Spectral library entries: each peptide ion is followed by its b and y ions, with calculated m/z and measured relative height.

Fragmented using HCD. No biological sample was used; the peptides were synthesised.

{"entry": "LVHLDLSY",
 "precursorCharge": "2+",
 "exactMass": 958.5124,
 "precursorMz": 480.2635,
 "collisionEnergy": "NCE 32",
 "mass": [182.0812, 213.1598, 269.1132, 289.6685, 350.2187, 463.3027, 578.3297, 691.4138, 778.4457],
 "I": [100, 1, 31, 3, 47, 11, 57, 23, 10],
 "assignment": ["y1", "b2", "y2", "b5^2+", "b3", "b4", "b5", "b6", "b7"]}

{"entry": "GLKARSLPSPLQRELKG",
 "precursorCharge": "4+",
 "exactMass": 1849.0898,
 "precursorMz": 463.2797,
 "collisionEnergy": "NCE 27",
 "mass": [171.1128, 317.2183, 363.7347, 375.5523, 455.7771, 470.7823, 504.3035, 511.9669, 514.2984, 517.9704, 549.6616, 560.6687, 562.8248, 726.4621, 730.4206],
 "I": [11, 6, 17, 17, 28, 22, 6, 22, 11, 39, 28, 100, 44, 11, 6],
 "assignment": ["b2", "y3", "b7^2+", "y10^3+", "b9^2+", "y8^2+", "b10^2+", "b14^3+", "y9^2+", "y14^3+", "b15^3+", "y15^3+", "y10^2+", "b7", "y6"]}

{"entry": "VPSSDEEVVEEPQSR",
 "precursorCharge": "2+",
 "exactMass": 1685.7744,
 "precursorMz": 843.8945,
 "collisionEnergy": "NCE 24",
 "mass": [175.1190, 197.1284, 262.1510, 284.1605, 371.1925, 486.2195, 487.2623, 615.2620, 616.3049, 744.3046, 745.3475, 745.8339, 794.3603, 942.4415, 943.4843, 1071.4840, 1072.5270, 1200.5266, 1201.5696, 1316.5964, 1403.6285, 1490.6605],
 "I": [3, 10, 3, 6, 4, 11, 55, 11, 30, 29, 46, 2, 100, 23, 28, 15, 18, 19, 18, 4, 7, 10],
 "assignment": ["y1", "b2", "y2", "b3", "b4", "b5", "y4", "b6", "y5", "b7", "y6", "y13^2+", "y14^2+", "b9", "y8", "b10", "y9", "b11", "y10", "y11", "y12", "y13"]}

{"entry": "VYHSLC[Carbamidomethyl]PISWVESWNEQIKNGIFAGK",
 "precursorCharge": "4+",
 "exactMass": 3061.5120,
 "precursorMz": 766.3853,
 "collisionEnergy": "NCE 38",
 "mass": [147.1128, 204.1343, 268.1656, 275.1714, 380.6760, 400.1979, 422.2398, 429.2024, 487.2299, 535.3239, 592.3453, 600.3140, 659.8593, 669.3425, 706.3882, 752.8990, 760.3447, 768.3988, 796.4150, 824.3986, 834.4832, 860.9363, 910.4705, 947.5673, 970.4815, 1057.5135, 1075.6259, 1204.6685, 1318.7114],
 "I": [46, 59, 12, 59, 8, 47, 66, 16, 37, 7, 21, 25, 10, 41, 41, 8, 100, 8, 16, 5, 41, 12, 12, 17, 13, 17, 16, 9, 12],
 "assignment": ["y1", "y2", "y5^2+", "y3", "b6^2+", "b3", "y4", "b7^2+", "b4", "y5", "y6", "b5", "y12^2+", "y17^3+", "y7", "y13^2+", "b6", "y20^3+", "y14^2+", "b20^3+", "y8", "y15^2+", "y16^2+", "y9", "b8", "b9", "y10", "y11", "y12"]}

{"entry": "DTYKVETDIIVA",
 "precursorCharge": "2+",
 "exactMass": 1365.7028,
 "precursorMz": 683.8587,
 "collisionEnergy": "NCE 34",
 "mass": [189.1234, 217.0819, 380.1452, 476.7166, 508.2402, 607.3086, 639.3348, 736.3512, 837.3989, 952.4258, 1065.5099, 1178.5940],
 "I": [74, 12, 4, 10, 9, 26, 6, 32, 11, 100, 70, 11],
 "assignment": ["y2", "b2", "b3", "b8^2+", "b4", "b5", "b11^2+", "b6", "b7", "b8", "b9", "b10"]}

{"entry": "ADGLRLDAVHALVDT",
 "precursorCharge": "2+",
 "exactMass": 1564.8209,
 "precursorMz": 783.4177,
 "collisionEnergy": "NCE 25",
 "mass": [235.0925, 334.1609, 447.2449, 518.2820, 524.7803, 560.2989, 616.8409, 655.3409, 666.3751, 690.3857, 723.8886, 741.3890, 812.4261, 825.4465, 911.4945, 1048.5535, 1119.5906, 1232.6746],
 "I": [2, 2, 3, 3, 33, 88, 100, 10, 84, 21, 80, 6, 3, 2, 15, 11, 6, 2],
 "assignment": ["y2", "y3", "y4", "y5", "b10^2+", "b11^2+", "b12^2+", "y6", "b13^2+", "y13^2+", "b14^2+", "b7", "b8", "y8", "b9", "b10", "b11", "b12"]}

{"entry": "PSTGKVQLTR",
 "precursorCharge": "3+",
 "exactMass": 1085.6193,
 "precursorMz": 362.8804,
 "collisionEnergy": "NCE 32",
 "mass": [175.1190, 185.0921, 276.1666, 286.1397, 343.1612, 372.7400, 389.2507, 401.2507, 451.7745, 471.2562, 495.2906, 517.3093, 616.3777, 744.4727, 801.4941, 902.5418],
 "I": [31, 6, 16, 1, 2, 11, 31, 12, 11, 3, 13, 78, 100, 13, 45, 2],
 "assignment": ["y1", "b2", "y2", "b3", "b4", "y6^2+", "y3", "y7^2+", "y8^2+", "b5", "y9^2+", "y4", "y5", "y6", "y7", "y8"]}

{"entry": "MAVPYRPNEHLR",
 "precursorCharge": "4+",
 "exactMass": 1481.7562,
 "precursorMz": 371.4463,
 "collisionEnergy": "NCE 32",
 "mass": [175.1190, 203.0849, 213.1346, 288.2030, 359.6889, 383.2037, 394.5440, 425.2619, 461.2543, 542.7859, 554.3045, 591.3123, 765.4002],
 "I": [18, 5, 3, 11, 2, 4, 35, 11, 8, 57, 2, 100, 17],
 "assignment": ["y1", "b2", "y3^2+", "y2", "b6^2+", "y6^2+", "y9^3+", "y3", "y7^2+", "y8^2+", "y4", "y9^2+", "y6"]}

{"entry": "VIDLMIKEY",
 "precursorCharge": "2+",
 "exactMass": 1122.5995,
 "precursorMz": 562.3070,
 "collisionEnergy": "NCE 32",
 "mass": [182.0812, 213.1598, 311.1237, 328.1867, 439.2187, 441.2708, 552.3028, 572.3112, 683.3433, 796.4274, 911.4543, 942.5328, 1024.5383],
 "I": [20, 54, 3, 67, 100, 9, 30, 7, 30, 19, 71, 4, 11],
 "assignment": ["y1", "b2", "y2", "b3", "y3", "b4", "y4", "b5", "y5", "y6", "y7", "b8", "y8"]}